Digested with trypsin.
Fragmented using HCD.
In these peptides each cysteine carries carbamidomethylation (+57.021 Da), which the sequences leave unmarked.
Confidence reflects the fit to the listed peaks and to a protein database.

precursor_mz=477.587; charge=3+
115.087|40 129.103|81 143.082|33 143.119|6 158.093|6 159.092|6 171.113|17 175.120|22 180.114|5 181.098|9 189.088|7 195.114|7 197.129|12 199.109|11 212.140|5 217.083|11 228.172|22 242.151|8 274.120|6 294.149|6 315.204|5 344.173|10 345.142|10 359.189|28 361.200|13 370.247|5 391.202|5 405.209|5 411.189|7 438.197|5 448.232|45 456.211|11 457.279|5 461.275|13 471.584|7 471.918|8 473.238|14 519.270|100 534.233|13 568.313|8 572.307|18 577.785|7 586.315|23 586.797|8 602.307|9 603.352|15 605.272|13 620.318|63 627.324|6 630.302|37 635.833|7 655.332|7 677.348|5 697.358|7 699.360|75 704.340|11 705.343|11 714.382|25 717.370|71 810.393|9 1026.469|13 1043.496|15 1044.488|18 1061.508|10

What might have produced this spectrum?
AAVKSEQPTASWR 99%

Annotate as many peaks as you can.
175.12	y1 +R
361.20	y2 +W
448.23	y3 +S
519.27	y4 +A
620.32	y5 +T
717.37	y6 +P
359.19	y6 2+
1061.51	y9 +SEQ
143.08	b2 +AA
242.15	b3 +V
370.25	b4 +K
457.28	b5 +S
714.38	b7 +EQ
158.09	y1-NH3
344.17	y2-NH3
602.31	y5-H2O
699.36	y6-H2O
1043.50	y9-H2O
1044.49	y9-NH3
586.80	y10-NH3 2+
635.83	y11-H2O 2+
568.31	b6-H2O
697.36	b7-NH3
115.09	a2
471.58	parent-H2O 3+
143.12	internal AV-CO
171.11	internal AV
181.10	internal PT-H2O
189.09	internal SE-CO
199.11	internal PT
217.08	internal SE
228.17	internal VK
274.12	internal SW
315.20	internal VKS
345.14	internal SEQ
456.21	internal EQPT
473.24	internal KSEQ
159.09	Imm-W
471.92	parent-H2O 3+ M+1

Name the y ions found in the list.
y1, y2, y3, y4, y5, y6 and y9.